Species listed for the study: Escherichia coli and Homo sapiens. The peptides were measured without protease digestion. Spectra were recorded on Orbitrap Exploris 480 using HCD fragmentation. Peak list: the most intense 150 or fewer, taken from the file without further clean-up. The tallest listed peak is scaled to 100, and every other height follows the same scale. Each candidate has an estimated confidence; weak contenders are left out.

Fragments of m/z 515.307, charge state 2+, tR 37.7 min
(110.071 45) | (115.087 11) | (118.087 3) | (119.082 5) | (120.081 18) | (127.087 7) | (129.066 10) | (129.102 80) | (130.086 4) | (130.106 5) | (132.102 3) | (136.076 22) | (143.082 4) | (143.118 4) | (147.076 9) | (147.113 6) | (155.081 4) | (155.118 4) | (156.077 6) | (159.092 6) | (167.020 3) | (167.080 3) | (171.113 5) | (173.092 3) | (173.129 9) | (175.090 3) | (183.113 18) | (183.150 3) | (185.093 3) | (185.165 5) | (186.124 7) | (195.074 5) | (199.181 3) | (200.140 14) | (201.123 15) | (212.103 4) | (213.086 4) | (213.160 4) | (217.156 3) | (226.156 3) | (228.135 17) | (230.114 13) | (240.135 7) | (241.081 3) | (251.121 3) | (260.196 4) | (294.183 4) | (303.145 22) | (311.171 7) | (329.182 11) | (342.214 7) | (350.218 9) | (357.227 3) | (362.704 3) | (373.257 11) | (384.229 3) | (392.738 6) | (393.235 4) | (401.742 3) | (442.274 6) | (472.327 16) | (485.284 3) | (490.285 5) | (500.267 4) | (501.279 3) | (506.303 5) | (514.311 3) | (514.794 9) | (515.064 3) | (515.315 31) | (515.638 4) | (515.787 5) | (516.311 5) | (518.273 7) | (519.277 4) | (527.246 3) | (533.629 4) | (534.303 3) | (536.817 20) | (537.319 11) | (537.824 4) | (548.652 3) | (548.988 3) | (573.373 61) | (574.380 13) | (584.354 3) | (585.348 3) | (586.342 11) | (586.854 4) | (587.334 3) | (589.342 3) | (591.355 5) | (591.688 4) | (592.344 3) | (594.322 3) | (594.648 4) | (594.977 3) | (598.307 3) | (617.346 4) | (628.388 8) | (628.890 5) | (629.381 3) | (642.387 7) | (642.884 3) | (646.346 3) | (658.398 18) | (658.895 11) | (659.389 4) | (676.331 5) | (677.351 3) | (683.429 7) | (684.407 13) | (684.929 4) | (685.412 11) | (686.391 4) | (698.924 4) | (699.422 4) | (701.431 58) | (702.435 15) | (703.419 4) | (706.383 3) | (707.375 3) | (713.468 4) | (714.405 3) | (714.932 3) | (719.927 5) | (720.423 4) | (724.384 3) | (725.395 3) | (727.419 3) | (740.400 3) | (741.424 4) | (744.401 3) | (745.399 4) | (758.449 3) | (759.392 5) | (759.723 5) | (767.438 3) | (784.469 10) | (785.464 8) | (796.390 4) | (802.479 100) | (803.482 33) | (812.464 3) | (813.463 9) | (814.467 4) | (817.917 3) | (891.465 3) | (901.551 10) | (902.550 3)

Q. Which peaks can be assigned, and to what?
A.
118.09 → y1 +V
217.16 → y2 +V
373.26 → y3 +R
472.33 → y4 +V
573.37 → y5 +T
701.43 → y6 +Q
802.48 → y7 +T
401.74 → y7²⁺
901.55 → y8 +V
129.07 → b2 +GA
228.14 → b3 +V
329.18 → b4 +T
813.46 → b8
683.43 → y6-H2O
684.41 → y6-NH3
342.21 → y6-H2O²⁺
784.47 → y7-H2O
392.74 → y7-H2O²⁺
393.24 → y7-NH3²⁺
442.27 → y8-H2O²⁺
311.17 → b4-H2O
200.14 → a3
785.46 → a8
506.30 → prec-H2O²⁺
357.23 → internal TVR
485.28 → internal QTVR
574.38 → y5 isotope
685.41 → y6-NH3 isotope
702.44 → y6 isotope
803.48 → y7 isotope
814.47 → b8 isotope
902.55 → y8 isotope

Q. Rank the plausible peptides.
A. GAVTQTVRVV (almost certain, 99%)

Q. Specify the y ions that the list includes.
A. y1, y2, y3, y4, y5, y6, y7 and y8.

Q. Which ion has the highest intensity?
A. m/z 802.479 is due to y7, that is, the last 7 residues (TQTVRVV), charge 1+.